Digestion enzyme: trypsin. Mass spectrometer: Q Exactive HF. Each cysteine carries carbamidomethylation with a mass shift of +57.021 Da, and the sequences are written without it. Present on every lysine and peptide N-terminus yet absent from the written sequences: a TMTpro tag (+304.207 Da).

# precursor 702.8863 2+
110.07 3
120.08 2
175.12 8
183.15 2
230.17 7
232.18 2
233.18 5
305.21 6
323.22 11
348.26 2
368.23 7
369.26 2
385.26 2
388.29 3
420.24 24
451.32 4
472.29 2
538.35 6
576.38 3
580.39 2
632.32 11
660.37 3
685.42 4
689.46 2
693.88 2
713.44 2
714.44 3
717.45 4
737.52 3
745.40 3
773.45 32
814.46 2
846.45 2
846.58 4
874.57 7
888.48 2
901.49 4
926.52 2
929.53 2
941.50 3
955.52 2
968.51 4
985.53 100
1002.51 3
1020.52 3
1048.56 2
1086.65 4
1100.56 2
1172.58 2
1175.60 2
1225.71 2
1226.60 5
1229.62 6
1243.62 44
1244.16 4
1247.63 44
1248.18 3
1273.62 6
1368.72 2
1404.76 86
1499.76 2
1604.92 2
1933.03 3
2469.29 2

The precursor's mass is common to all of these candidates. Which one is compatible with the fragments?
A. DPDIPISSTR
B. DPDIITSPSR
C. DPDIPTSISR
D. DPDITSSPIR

Candidate D: DPDITSSPIR.

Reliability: almost certain
What each peak is: y1 at 175.12; cleaved tag at 305.21; y3-NH3 at 368.23; y3 at 385.26; b1 at 420.24; y4 at 472.29; b3 at 632.32; y6 at 660.37; prec-H2O²⁺ at 693.88; b4 at 745.40; y7 at 773.45; b5 at 846.45; y8 at 888.48; y9-NH3 at 968.51; y9 at 985.53; b7-H2O at 1002.51; b7 at 1020.52; prec at 1404.76